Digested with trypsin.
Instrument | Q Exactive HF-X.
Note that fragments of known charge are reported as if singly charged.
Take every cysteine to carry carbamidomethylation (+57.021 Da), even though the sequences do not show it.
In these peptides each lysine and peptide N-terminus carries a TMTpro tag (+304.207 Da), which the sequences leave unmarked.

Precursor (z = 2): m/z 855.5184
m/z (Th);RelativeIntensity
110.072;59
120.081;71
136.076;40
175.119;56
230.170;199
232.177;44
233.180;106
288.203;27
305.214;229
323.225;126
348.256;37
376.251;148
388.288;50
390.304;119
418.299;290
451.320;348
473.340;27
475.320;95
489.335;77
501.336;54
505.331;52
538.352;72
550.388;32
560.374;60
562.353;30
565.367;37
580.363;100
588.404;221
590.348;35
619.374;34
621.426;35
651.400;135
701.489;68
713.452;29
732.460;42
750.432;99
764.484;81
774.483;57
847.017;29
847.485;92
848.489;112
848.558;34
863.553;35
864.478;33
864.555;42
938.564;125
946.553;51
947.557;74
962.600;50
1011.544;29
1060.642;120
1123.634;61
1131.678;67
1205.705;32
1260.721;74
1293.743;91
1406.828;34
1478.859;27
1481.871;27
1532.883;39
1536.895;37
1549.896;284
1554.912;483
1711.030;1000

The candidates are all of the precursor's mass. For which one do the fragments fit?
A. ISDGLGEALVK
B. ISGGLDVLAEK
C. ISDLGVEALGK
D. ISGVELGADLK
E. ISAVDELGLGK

Which one? B, ISGGLDVLAEK.

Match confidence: firm, 99%
Annotation: {"305.214": "tag ion", "390.304": "a1", "418.299": "b1", "451.320": "y1", "505.331": "b2", "562.353": "b3", "580.363": "y2", "619.374": "b4", "651.400": "y3", "732.460": "b5", "764.484": "y4", "847.485": "b6", "863.553": "y5", "946.553": "b7", "1205.705": "y9"}